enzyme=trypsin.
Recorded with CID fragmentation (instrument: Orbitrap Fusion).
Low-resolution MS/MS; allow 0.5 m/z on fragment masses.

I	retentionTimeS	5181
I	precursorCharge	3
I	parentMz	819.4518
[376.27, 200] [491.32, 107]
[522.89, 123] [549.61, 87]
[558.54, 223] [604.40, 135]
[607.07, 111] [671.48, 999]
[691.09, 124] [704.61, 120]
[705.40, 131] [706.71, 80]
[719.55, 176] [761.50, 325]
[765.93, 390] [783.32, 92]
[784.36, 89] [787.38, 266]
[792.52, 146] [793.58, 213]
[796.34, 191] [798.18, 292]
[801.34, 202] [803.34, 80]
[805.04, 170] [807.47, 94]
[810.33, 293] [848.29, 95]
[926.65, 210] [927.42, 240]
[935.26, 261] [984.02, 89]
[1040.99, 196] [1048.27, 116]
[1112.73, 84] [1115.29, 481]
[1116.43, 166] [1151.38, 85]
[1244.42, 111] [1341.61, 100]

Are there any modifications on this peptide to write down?
Yes. To report: a TMT 6/10/11-plex tag on the N-terminus and a TMT 6/10/11-plex tag on K18.

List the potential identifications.
[TMT6plex]-RQSENISAPPVLSEDIDK[TMT6plex]
How sure: secure, 99%

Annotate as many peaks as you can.
376.27  y1
491.32  y2
522.89  b7 2+
558.54  b8 2+
604.40  y3
607.07  b9 2+
671.48  y10 2+
706.71  y11 2+
719.55  y4
761.50  b12 2+
798.18  y13-H2O 2+
805.04  b13 2+
848.29  y5
927.42  b15 2+
935.26  y6
984.02  b16 2+
1040.99  b17 2+
1115.29  b8
1116.43  b8 13C
1341.61  y10

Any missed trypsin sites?
It contains 1, located after R1.

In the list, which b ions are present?
b7, b8, b9, b12, b13, b15, b16 and b17.

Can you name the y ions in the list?
y1, y2, y3, y4, y5, y6, y10 and y11.